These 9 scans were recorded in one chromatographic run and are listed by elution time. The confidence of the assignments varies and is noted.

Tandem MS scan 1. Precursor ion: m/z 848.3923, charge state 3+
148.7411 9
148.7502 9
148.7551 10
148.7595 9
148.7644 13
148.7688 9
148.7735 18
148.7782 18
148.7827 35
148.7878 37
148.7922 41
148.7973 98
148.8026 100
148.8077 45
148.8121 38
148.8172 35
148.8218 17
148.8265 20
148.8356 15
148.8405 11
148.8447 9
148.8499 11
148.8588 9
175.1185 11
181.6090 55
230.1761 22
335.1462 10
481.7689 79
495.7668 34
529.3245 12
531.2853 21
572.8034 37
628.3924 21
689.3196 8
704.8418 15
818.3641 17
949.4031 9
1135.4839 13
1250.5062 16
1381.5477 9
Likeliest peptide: [TMT6plex]-IGEVHD[Dehydrated]GAATMDWMEQEQER
Estimated probability: 85%
Alternative assignments: anything else (confidence 15%)
Chemical formula: C104[13C]4H164N29[15N]O37S2; Mass error: +5.2 ppm; Source protein: Elongation factor G (fusA, P0A6N0); Protein positions: 40-59; Precursor neutral mass: 2542.155 Da
What each peak is:
mz,ion
572.8034,b10-18^2+
495.7668,b8^2+
628.3924,b4
531.2853,b9^2+
818.3641,y6
1250.5062,y9
704.8418,b12^2+
1135.4839,y8
529.3245,b3
175.1185,y1
1381.5477,y10
949.4031,y7
689.3196,y5

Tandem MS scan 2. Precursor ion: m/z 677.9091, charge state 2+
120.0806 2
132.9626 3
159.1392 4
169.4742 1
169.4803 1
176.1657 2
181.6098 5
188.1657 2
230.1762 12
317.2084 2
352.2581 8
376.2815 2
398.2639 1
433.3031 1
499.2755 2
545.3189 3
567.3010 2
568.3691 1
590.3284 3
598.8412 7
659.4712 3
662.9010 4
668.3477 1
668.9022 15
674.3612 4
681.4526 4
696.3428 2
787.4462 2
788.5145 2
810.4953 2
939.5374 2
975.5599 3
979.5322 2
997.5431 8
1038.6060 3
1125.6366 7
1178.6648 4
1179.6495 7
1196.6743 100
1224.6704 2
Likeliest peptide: none found
Precursor neutral mass: 1353.804 Da

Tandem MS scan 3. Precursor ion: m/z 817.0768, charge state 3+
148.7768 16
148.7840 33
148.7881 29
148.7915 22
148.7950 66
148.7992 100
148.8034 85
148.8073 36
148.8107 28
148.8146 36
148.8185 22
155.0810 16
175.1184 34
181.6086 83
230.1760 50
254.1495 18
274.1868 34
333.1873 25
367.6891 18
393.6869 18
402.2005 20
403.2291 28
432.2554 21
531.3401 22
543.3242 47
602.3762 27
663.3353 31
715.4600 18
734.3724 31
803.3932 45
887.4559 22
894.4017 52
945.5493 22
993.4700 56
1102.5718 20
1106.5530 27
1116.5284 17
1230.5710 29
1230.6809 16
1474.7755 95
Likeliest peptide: [TMT6plex]-FDGNAC[Carbamidomethyl]VLLNNN[Deamidated]SEQPIGTR
Estimated probability: 65%
Alternative assignments: [TMT6plex]-FDGNAC[Carbamidomethyl]VLLNN[Deamidated]NSEQPIGTR (confidence 30%)
Source protein: Large ribosomal subunit protein uL14 (rplN, P0ADY5); Protein positions: 79-98; Precursor neutral mass: 2448.209 Da
What each peak is under the best match:
mz,ion
993.4700,b7
894.4017,b6
543.3242,y5
175.1184,y1
734.3724,b5
663.3353,b4
1230.5710,y11
1106.5530,b8
333.1873,y3
887.4559,y8
1116.5284,y10

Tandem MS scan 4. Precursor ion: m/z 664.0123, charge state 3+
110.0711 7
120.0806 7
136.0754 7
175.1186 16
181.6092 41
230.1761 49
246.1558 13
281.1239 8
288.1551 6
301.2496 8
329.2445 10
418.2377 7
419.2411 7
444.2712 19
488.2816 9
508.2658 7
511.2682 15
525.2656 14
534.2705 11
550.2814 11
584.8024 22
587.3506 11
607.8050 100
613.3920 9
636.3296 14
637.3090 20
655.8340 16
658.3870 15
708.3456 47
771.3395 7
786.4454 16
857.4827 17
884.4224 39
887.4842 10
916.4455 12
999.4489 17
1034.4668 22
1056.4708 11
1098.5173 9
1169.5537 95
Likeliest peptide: [TMT6plex]-YDEAPS[Formyl]NVAQAVIEAR
Estimated probability: 85%
Alternative assignments: anything else (confidence 15%)
Chemical formula: C83[13C]4H137N22[15N]O30; Mass error: +7.3 ppm; Source protein: Elongation factor G (fusA, P0A6N0); Protein positions: 687-702; Precursor neutral mass: 1989.015 Da
What each peak is:
mz,ion
708.3456,b4
1034.4668,b7
584.8024,y11-17^2+
637.3090,b3
857.4827,y8
786.4454,y7
175.1186,y1
658.3870,y6
246.1558,y2
587.3506,y5
488.2816,y4
136.0754,immonium Y

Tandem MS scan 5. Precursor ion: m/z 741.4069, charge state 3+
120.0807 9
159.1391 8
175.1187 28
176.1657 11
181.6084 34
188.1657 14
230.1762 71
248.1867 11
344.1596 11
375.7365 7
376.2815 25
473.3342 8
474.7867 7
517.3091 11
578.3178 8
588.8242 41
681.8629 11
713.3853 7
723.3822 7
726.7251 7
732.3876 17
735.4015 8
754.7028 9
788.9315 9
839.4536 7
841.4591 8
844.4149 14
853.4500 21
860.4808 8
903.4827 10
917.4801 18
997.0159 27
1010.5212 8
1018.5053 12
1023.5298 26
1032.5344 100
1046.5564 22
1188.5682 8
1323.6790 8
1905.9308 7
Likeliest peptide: [TMT6plex]-E[Dehydrated]AEYK[TMT6plex]DWTIEQITR
Estimated probability: 40%
Alternative assignments: [TMT6plex]-EAE[Dehydrated]YK[TMT6plex]DWTIEQITR (confidence 40%); [TMT6plex]-EAEYK[TMT6plex]D[Dehydrated]WTIEQITR (confidence 5%)
Source protein: Tryptophanase (tnaA, Q8XB34); Protein positions: 242-255; Precursor neutral mass: 2221.199 Da
What each peak is under the best match:
mz,ion
588.8242,b6^2+
175.1187,y1
1046.5564,y8
853.4500,b10^2+
917.4801,b11^2+
732.3876,b8^2+
517.3091,y4
681.8629,b7^2+
788.9315,b9^2+
735.4015,precursor-18^3+
860.4808,y7
841.4591,y11^2+
723.3822,b8-18^2+

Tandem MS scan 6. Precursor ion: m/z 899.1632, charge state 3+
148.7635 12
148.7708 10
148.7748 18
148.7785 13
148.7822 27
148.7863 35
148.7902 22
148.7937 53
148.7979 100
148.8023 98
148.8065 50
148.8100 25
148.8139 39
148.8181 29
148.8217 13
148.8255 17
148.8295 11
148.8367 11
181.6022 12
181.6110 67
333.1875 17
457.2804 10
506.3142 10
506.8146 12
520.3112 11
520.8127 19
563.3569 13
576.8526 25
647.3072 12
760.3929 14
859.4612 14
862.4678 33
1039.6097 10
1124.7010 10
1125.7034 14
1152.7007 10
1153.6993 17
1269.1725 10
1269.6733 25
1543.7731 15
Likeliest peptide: [TMT6plex]-EGTRPAVVIPTN[Deamidated]EELVIAQDASR
Estimated probability: 70%
Alternative assignments: [TMT6plex]-EGTRPAVVIPTNEELVIAQDASR isolated at M+1 (confidence 10%); anything else (confidence 20%)
Precursor neutral mass: 2694.468 Da
What each peak is under the best match:
mz,ion
862.4678,b14^2+
576.8526,b9^2+
333.1875,y3
1543.7731,y14
760.3929,y7
1125.7034,a9 M+1
859.4612,y8
647.3072,y6
520.3112,b8^2+
1124.7010,a9
1039.6097,b8
1152.7007,b9

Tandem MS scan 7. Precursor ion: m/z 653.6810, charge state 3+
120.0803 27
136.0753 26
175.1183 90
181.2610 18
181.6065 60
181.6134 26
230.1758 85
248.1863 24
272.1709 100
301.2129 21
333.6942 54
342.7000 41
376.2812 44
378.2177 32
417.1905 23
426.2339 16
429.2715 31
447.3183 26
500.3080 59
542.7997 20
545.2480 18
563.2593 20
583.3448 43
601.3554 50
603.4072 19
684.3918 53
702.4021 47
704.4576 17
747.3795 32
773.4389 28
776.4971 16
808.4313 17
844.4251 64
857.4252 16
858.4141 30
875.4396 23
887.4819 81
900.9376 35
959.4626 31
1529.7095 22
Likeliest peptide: [TMT6plex]-AAGATTANITQ[Ammonia-loss]AIEQMR
Estimated probability: 25%
Alternative assignments: anything else (confidence 75%)
Precursor neutral mass: 1958.021 Da
What each peak is:
mz,ion
175.1183,y1
887.4819,b8
500.3080,b4
684.3918,b6-18
601.3554,b5
702.4021,b6
583.3448,b5-18
747.3795,y6
429.2715,b3
959.4626,y8
858.4141,y7
773.4389,b7
417.1905,y3-17
301.2129,b1
563.2593,y4
545.2480,y4-18

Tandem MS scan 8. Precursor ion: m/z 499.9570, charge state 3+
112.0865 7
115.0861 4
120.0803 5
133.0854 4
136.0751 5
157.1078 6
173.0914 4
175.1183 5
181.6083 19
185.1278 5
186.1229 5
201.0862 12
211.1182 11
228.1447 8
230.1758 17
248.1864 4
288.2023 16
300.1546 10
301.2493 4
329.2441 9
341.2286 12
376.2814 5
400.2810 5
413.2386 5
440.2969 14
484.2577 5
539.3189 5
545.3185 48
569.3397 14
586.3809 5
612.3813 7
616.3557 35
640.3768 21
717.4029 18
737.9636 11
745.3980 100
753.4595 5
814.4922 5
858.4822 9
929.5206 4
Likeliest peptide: not identified
Precursor neutral mass: 1496.849 Da

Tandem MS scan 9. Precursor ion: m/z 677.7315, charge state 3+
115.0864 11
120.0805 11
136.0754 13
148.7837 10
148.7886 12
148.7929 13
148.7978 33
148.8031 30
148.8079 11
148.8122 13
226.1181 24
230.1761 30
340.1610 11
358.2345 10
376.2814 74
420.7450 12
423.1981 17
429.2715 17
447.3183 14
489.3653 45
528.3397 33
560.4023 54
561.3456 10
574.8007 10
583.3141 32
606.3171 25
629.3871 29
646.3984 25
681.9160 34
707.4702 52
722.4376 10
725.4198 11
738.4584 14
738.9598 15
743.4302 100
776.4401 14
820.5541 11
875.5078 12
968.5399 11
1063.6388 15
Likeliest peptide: [TMT6plex]-QAVTNPQNT[Formyl]LFAIK[TMT6plex]
Estimated probability: 90%
Chemical formula: C86[13C]8H153N21[15N]2O26; Mass error: +7.9 ppm; Source protein: Chaperone protein DnaK (dnaK, P0A6Z0); Protein positions: 57-70; Precursor neutral mass: 2030.173 Da
What each peak is:
mz,ion
743.4302,b5
376.2814,y1
560.4023,y3
707.4702,y4
489.3653,y2
528.3397,b3
629.3871,b4
429.2715,b2
1063.6388,y7
725.4198,b5-18
120.0805,immonium F
968.5399,b7
820.5541,y5
358.2345,b1

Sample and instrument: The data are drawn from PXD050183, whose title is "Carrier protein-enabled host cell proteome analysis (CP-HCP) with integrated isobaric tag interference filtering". The origin of the sample is Escherichia coli. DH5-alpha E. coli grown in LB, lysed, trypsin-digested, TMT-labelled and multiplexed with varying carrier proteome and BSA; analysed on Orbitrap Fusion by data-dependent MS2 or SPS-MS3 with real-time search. Enzyme used for proteolysis: trypsin. Precursors were fragmented using HCD; instrument: Orbitrap Fusion.